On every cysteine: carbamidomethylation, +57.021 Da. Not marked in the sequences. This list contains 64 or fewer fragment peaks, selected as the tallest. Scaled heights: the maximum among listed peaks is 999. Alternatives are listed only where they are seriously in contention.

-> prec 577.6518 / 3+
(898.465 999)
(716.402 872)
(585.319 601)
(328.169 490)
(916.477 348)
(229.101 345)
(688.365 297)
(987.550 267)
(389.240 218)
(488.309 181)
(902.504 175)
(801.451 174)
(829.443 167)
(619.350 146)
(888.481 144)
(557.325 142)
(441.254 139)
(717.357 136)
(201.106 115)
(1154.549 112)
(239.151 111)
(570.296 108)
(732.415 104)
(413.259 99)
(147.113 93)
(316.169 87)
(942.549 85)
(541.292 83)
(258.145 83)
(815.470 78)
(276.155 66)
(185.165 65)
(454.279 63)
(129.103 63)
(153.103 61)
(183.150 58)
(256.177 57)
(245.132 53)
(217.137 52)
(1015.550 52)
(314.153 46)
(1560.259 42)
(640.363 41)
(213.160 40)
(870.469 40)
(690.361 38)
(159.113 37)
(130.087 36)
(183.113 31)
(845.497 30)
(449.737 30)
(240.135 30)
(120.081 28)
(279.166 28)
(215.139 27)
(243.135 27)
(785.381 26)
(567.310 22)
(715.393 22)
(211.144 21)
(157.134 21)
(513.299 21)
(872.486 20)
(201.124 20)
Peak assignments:
- y1, 147.113
- y2, 276.155
- y3, 389.240
- y4, 488.309
- y5, 619.350
- y6, 716.402
- y7, 815.470
- y8, 902.504
- b2, 256.177
- b4, 454.279
- b5, 585.319
- b7, 829.443
- b8, 916.477
- b9, 1015.550
- y1-H2O, 129.103
- y1-NH3, 130.087
- y2-H2O, 258.145
- b2-NH3, 239.151
- b2-NH3++, 120.081
- b5-H2O, 567.310
- b8-H2O, 898.465
- b8-H2O++, 449.737
- a5, 557.325
- a7, 801.451
- a8, 888.481
- a9, 987.550
- int. LS-H2O, 183.113
- int. VI-CO, 185.165
- int. PM-CO, 201.106
- int. LS, 201.124
- int. VI, 213.160
- int. IE-CO, 215.139
- int. ML-CO, 217.137
- int. PM, 229.101
- int. IE, 243.135
- int. ML, 245.132
- int. VPM, 328.169
- int. PMVI, 441.254
- int. PMVIE, 570.296
Peptide: VRPTMMLSVPMVIEK 0.99
PTMs: none
Formula: C76H135N19O20S3
Theoretical neutral mass: 1729.9293 Da
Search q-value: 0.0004
Protein: AMP-binding enzyme (FUT82_16200, A0A0B7GZZ9)
Measured neutral mass: 1729.934 Da

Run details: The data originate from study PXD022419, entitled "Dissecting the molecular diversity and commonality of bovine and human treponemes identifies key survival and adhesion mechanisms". Sample conditions: organism: Treponema phagedenis; material: cell pellet. Digestion: trypsin. The mass spectrometer was Q Exactive.